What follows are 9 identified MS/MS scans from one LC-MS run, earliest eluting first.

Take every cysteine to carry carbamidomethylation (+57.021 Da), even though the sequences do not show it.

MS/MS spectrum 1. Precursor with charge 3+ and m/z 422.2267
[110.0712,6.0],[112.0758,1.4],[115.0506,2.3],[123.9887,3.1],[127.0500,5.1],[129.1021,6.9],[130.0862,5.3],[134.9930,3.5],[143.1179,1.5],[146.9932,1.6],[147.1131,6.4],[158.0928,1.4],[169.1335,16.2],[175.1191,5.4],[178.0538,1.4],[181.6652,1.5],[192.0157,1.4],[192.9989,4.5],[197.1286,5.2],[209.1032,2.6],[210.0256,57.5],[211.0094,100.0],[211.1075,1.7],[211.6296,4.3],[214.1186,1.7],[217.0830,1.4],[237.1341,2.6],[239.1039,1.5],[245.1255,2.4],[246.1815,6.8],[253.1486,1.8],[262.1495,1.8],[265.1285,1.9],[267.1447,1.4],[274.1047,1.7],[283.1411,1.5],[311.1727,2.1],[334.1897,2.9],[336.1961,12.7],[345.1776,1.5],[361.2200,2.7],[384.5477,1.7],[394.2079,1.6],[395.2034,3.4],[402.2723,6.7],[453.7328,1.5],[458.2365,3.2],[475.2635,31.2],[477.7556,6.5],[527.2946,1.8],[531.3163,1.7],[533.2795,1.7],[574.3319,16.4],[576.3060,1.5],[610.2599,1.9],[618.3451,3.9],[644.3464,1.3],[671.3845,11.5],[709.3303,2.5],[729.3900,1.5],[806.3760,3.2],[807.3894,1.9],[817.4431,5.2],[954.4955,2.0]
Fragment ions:
| m/z | ion |
|---|---|
| 147.1131 | y1 |
| 246.1815 | y2 |
| 402.2723 | y4 |
| 531.3163 | y5 |
| 618.3451 | y6 |
| 817.4431 | y8 |
| 954.4955 | y9 |
| 477.7556 | y9^2+ |
| 527.2946 | y10^2+ |
| 115.0506 | b2 |
| 311.1727 | b4 |
| 129.1021 | y1-H2O |
| 130.0862 | y1-NH3 |
| 110.0712 | immonium H |
Assignment: GGPVHAQSEGVVK
Certainty: highly likely, 90%

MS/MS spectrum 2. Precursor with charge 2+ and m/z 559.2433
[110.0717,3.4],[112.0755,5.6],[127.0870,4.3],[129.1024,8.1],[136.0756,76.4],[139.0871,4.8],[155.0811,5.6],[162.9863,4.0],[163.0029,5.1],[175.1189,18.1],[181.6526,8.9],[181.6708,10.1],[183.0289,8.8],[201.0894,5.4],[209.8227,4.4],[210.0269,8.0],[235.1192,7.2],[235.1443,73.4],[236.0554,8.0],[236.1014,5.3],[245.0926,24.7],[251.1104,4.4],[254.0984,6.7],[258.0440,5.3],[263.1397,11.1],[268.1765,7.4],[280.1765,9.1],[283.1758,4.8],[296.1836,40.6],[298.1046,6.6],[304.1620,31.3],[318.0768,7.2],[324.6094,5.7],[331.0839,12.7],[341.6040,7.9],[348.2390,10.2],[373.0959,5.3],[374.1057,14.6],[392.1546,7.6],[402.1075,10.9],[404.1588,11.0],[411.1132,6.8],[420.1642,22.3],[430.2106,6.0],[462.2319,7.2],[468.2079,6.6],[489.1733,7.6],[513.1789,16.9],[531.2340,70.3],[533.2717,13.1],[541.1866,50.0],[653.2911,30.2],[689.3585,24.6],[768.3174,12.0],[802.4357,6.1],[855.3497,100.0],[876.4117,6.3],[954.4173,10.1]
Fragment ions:
| m/z | ion |
|---|---|
| 175.1189 | y1 |
| 304.1620 | y2 |
| 653.2911 | y5 |
| 768.3174 | y6 |
| 855.3497 | y7 |
| 954.4173 | y8 |
| 263.1397 | b2 |
| 235.1443 | a2 |
| 136.0756 | immonium Y |
Assignment: YVSDAYDER
Certainty: almost certain, 99%

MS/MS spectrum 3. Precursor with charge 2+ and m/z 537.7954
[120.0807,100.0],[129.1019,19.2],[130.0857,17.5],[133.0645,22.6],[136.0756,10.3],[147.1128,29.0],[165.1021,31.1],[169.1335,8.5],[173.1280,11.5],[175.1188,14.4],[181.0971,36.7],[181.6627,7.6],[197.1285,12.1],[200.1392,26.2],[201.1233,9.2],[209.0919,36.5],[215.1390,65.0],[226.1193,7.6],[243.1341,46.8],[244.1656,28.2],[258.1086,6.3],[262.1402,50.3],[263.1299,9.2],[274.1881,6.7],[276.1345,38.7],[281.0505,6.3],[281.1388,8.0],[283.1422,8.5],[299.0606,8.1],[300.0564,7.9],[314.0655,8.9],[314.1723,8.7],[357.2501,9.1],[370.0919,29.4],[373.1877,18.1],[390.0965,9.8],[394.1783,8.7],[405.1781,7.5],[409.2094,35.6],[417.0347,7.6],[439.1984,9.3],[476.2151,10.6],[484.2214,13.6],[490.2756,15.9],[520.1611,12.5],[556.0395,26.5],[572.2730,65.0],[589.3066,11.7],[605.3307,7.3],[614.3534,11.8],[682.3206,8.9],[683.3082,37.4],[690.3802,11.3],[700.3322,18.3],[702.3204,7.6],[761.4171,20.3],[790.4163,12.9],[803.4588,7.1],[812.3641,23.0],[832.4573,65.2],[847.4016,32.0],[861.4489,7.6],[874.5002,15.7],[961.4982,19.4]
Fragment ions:
| m/z | ion |
|---|---|
| 147.1128 | y1 |
| 244.1656 | y2 |
| 357.2501 | y3 |
| 614.3534 | y5 |
| 761.4171 | y6 |
| 832.4573 | y7 |
| 961.4982 | y8 |
| 243.1341 | b2 |
| 314.1723 | b3 |
| 129.1019 | y1-H2O |
| 130.0857 | y1-NH3 |
| 572.2730 | b5-H2O |
| 700.3322 | b6-H2O |
| 215.1390 | a2 |
| 405.1781 | internal FEQ |
| 476.2151 | internal AFEQ |
| 120.0807 | immonium F |
Assignment: LEAFEQLPK
Certainty: almost certain, 99%

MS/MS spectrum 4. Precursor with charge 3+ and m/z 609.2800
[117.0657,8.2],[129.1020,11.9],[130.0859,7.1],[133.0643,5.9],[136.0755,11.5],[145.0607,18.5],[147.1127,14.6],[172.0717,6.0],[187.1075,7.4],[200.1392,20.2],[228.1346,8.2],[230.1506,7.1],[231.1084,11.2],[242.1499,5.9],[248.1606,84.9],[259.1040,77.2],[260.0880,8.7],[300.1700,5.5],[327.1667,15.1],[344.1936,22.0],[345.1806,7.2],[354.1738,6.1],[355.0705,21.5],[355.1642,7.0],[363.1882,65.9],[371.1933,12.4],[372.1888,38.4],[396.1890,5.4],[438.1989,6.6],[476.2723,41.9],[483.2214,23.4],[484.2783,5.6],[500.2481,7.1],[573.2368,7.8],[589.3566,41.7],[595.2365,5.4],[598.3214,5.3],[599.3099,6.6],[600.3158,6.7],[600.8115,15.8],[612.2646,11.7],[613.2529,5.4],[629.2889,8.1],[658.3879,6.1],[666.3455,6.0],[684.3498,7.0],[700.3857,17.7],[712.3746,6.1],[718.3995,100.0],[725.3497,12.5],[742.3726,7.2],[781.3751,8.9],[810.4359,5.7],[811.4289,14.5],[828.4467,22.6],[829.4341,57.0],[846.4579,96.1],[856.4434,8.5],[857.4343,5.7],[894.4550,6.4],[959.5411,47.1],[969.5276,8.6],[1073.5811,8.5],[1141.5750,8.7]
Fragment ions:
| m/z | ion |
|---|---|
| 147.1127 | y1 |
| 666.3455 | y6 |
| 781.3751 | y7 |
| 894.4550 | y8 |
| 129.1020 | y1-H2O |
| 130.0859 | y1-NH3 |
| 136.0755 | immonium Y |
Assignment: HGSDFSATELDAEVGYK
Certainty: highly likely, 90%
Further peaks fit a co-eluting peptide: SGNLQELIDTK/2 at m/z 609.32, with b2 145.0607, y2 248.1606, b3 259.1040, y3 363.1882, b4 372.1888, y4 476.2723, b5 500.2481, y5 589.3566, b6 629.2889, y6 718.3995, b7 742.3726, y7 846.4579, y8 959.5411, y9 1073.5811

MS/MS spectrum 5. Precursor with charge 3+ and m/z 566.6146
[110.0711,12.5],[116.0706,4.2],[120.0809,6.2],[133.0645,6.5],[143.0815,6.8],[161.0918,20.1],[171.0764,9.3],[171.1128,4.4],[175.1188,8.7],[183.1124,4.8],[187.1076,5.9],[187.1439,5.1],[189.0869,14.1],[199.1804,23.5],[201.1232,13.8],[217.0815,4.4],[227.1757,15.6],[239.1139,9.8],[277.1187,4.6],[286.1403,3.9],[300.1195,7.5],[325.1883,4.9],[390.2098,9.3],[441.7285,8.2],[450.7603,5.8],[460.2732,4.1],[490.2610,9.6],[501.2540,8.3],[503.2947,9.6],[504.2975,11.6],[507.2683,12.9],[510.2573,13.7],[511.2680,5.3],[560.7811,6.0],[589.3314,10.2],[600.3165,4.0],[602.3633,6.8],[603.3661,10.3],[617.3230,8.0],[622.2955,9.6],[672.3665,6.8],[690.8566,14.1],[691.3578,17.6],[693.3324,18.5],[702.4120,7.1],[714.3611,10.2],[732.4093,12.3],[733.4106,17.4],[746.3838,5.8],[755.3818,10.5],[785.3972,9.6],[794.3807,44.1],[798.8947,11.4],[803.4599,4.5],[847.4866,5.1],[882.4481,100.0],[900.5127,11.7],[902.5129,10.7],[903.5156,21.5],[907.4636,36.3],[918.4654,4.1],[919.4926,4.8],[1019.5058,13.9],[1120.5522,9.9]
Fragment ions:
| m/z | ion |
|---|---|
| 175.1188 | y1 |
| 714.3611 | y5 |
| 785.3972 | y6 |
| 882.4481 | y7 |
| 441.7285 | y7^2+ |
| 1019.5058 | y8 |
| 510.2573 | y8^2+ |
| 1120.5522 | y9 |
| 560.7811 | y9^2+ |
| 617.3230 | y10^2+ |
| 690.8566 | y11^2+ |
| 755.3818 | y12^2+ |
| 798.8947 | y13^2+ |
| 189.0869 | b2 |
| 501.2540 | y8-H2O^2+ |
| 171.0764 | b2-H2O |
| 300.1195 | b3-H2O |
| 161.0918 | a2 |
| 217.0815 | internal SE |
| 239.1139 | internal TH |
| 277.1187 | internal EF |
| 110.0711 | immonium H |
| 120.0809 | immonium F |
| 691.3578 | y11^2+ isotope |
Assignment: TSEFLTHPAFTQYR
Certainty: almost certain, 99%
Further peaks fit a co-eluting peptide: LLITADGQFR/2 at m/z 567.32, with b2 227.1757, y4 507.2683, y5 622.2955, y6 693.3324, y7 794.3807, y8 907.4636

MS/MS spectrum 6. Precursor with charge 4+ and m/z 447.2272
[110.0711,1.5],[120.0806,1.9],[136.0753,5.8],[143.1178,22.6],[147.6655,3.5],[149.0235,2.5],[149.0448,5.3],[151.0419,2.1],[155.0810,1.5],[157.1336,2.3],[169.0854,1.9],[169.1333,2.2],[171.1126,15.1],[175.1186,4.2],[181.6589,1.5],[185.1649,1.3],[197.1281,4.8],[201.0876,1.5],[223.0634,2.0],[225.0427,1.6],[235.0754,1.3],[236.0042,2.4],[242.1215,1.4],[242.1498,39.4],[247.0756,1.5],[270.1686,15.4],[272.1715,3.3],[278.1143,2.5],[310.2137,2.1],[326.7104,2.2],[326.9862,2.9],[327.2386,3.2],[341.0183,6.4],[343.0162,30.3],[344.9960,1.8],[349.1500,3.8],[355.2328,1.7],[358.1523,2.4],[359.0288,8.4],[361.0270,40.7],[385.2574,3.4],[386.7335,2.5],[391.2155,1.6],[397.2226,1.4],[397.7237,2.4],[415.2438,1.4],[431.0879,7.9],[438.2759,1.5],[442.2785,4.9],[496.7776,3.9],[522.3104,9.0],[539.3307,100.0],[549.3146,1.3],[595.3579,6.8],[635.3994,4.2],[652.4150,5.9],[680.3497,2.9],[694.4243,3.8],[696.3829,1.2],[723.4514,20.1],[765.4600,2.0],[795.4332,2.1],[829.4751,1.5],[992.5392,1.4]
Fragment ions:
| m/z | ion |
|---|---|
| 175.1186 | y1 |
| 272.1715 | y2 |
| 385.2574 | y3 |
| 522.3104 | y4 |
| 635.3994 | y5 |
| 386.7335 | y6^2+ |
| 829.4751 | y7 |
| 415.2438 | y7^2+ |
| 992.5392 | y8 |
| 496.7776 | y8^2+ |
| 278.1143 | b2 |
| 349.1500 | b3 |
| 110.0711 | immonium H |
| 136.0753 | immonium Y |
Assignment: YNAVCSVYGHLHIPR
Certainty: highly likely, 90%
Further peaks fit a co-eluting peptide: GIALPGPLR/2 at m/z 447.28, with b2 171.1126, b3 242.1498, b4 355.2328, y4 442.2785, y5 539.3307, y6 652.4150, y7 723.4514

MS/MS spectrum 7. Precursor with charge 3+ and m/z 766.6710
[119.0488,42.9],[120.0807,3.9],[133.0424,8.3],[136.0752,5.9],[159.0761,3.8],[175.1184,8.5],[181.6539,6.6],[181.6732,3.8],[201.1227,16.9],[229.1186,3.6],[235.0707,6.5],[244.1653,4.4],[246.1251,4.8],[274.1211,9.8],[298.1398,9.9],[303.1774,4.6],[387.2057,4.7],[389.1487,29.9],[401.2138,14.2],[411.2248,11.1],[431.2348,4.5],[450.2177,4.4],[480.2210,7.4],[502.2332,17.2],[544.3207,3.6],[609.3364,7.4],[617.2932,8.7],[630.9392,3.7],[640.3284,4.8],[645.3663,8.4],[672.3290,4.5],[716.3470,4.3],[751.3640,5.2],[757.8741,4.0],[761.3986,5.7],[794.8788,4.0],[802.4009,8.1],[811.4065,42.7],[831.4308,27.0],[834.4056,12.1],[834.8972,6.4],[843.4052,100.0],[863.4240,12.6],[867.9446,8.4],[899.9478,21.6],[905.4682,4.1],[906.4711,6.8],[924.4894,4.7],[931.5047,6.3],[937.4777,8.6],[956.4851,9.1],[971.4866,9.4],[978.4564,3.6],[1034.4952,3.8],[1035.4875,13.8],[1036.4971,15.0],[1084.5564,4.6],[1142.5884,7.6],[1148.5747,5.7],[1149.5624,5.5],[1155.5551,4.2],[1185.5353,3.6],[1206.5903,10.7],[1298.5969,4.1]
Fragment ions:
| m/z | ion |
|---|---|
| 175.1184 | y1 |
| 303.1774 | y2 |
| 431.2348 | y3 |
| 544.3207 | y4 |
| 645.3663 | y5 |
| 831.4308 | y7 |
| 978.4564 | y8 |
| 1035.4875 | y9 |
| 1148.5747 | y10 |
| 971.4866 | y9-CH4SO |
| 159.0761 | a2 |
| 133.0424 | immonium C(cam) |
| 1036.4971 | y9 isotope |
Assignment: DAGMEVCCGGILGM[Oxidation]GETLQQR
Certainty: highly likely, 90%
Further peaks fit a co-eluting peptide: DICLIPSSAHGTNAASAALAGM[Oxidation]R/3 at m/z 767.38, with b2 229.1186, b3 389.1487, b4 502.2332, y12 1149.5624, y13 1206.5903

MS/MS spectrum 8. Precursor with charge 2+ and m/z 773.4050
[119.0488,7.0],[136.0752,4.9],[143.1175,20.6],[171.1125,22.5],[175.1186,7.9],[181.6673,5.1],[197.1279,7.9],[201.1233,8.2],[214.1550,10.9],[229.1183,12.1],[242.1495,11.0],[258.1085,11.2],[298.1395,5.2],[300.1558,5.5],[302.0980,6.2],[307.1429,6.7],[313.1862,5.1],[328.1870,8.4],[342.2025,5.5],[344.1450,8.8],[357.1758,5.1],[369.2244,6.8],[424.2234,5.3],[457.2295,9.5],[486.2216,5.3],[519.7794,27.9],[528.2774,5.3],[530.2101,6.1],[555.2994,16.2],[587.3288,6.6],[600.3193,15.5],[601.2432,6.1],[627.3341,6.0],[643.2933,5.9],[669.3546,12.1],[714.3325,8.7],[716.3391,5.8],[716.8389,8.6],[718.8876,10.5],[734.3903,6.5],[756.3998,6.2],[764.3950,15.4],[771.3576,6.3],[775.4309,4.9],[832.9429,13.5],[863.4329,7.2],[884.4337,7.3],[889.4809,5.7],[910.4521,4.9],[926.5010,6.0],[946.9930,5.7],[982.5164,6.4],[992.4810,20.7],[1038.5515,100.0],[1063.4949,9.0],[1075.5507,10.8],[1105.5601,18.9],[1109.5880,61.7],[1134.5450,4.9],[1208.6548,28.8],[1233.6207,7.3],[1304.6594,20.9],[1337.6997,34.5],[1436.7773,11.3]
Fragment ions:
| m/z | ion |
|---|---|
| 175.1186 | y1 |
| 587.3288 | y5 |
| 734.3903 | y6 |
| 863.4329 | y7 |
| 992.4810 | y8 |
| 1105.5601 | y9 |
| 1233.6207 | y10 |
| 1304.6594 | y11 |
| 242.1495 | b2 |
| 313.1862 | b3 |
| 424.2234 | b4-NH3 |
| 214.1550 | a2 |
| 764.3950 | precursor-H2O^2+ |
Assignment: QIAQLEEFGNLQR
Certainty: almost certain, 99%
Further peaks fit a co-eluting peptide: VAADADLDLVEVAPNARPPVCK/3 at m/z 774.07, with b2 171.1125, y2 307.1429, b4 357.1758, y5 600.3193, b9 884.4337, y9 1038.5515, y10 1109.5880, y11 1208.6548, y12 1337.6997

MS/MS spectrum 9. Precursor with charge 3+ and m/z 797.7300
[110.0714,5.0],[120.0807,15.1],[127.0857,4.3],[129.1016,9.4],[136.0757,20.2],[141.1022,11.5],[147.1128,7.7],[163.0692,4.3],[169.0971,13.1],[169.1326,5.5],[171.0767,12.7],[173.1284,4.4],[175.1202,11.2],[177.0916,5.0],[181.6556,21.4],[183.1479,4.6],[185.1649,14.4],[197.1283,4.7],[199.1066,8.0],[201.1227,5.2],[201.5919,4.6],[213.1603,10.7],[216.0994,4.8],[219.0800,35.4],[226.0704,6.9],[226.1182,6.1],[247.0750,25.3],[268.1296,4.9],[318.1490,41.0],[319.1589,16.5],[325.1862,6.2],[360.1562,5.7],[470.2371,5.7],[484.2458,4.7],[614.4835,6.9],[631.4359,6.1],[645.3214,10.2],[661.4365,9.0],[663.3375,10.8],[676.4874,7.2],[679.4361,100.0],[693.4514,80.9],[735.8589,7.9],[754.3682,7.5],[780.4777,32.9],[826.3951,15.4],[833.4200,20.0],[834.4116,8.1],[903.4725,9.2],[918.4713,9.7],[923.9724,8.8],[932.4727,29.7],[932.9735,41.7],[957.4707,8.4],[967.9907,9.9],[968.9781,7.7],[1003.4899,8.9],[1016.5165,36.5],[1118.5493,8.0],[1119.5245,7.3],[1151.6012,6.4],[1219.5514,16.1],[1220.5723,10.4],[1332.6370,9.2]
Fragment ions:
| m/z | ion |
|---|---|
| 147.1128 | y1 |
| 319.1589 | y3 |
| 932.4727 | y8 |
| 1003.4899 | y9 |
| 1219.5514 | y11 |
| 1332.6370 | y12 |
| 833.4200 | y15^2+ |
| 967.9907 | y18^2+ |
| 1016.5165 | y19^2+ |
| 247.0750 | b2 |
| 360.1562 | b3 |
| 129.1016 | y1-H2O |
| 923.9724 | y17-NH3^2+ |
| 219.0800 | a2 |
| 110.0714 | immonium H |
Assignment: DMIPAPTPVHITDAELEELGDK
Certainty: highly likely, 90%

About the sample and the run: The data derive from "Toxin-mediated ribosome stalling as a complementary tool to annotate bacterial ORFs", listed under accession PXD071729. Source organism: Mycobacterium tuberculosis H37Rv. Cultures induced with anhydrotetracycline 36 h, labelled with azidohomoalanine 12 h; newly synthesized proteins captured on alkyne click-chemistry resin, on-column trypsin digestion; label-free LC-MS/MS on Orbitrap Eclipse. Enzyme: trypsin. These spectra were measured on Orbitrap Eclipse.